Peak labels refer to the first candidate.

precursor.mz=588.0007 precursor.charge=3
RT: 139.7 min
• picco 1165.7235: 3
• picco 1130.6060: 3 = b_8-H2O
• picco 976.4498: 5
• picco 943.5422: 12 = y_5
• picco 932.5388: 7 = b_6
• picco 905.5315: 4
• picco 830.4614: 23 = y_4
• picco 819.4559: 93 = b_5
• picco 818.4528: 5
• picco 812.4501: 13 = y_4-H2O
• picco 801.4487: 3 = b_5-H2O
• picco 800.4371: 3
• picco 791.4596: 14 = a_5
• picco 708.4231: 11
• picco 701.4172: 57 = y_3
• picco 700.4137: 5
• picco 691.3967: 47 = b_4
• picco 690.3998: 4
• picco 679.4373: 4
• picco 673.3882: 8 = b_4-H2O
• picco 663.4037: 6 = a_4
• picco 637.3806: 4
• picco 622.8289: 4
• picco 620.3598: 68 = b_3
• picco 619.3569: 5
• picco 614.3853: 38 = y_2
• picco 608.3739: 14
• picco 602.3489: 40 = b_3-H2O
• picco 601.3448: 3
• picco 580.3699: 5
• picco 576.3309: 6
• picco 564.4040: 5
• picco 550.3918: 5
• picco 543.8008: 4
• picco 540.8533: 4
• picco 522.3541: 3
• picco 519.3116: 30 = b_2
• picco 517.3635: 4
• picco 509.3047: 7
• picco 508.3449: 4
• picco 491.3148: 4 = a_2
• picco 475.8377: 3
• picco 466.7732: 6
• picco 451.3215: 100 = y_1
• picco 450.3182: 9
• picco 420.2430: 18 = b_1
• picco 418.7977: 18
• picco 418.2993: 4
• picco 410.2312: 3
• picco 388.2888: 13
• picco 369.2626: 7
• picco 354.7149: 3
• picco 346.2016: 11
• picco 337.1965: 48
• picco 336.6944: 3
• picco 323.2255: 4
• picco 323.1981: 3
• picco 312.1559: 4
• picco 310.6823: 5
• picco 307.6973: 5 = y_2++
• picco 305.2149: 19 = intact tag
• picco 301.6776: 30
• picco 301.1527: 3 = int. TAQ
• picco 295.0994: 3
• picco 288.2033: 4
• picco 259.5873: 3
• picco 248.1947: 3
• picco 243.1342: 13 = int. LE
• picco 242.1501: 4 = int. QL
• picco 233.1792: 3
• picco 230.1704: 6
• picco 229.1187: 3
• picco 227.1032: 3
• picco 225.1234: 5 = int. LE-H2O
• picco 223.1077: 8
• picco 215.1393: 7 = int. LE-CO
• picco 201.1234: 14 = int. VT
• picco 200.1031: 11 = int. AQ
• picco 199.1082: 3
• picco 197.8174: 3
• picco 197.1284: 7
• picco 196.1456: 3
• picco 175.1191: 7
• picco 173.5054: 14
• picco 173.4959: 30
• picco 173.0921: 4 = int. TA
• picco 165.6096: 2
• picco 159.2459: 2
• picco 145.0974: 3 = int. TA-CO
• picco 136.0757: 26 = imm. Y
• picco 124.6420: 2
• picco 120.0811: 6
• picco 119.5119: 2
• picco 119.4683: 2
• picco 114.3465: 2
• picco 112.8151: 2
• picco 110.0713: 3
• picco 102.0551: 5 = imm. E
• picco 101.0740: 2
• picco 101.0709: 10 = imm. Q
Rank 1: [TMTpro]-DVTAQLESYK[TMTpro] (firm, 99%)
Molecular formula: C66[13C]14H130N14[15N]4O25; Monoisotopic mass: 1760.9806 Da; Error: -0.2 ppm; Share of listed intensity explained: 63%; Bond coverage: 9 of 9; Source protein: Hyaluronan mediated motility receptor (Hmmr, Q00547); Protein's organism: Mus musculus

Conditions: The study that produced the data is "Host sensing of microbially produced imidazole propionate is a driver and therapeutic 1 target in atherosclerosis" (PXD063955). Derived from Mus musculus. The digestion used trypsin. Note that the data were acquired on Orbitrap Fusion with HCD fragmentation.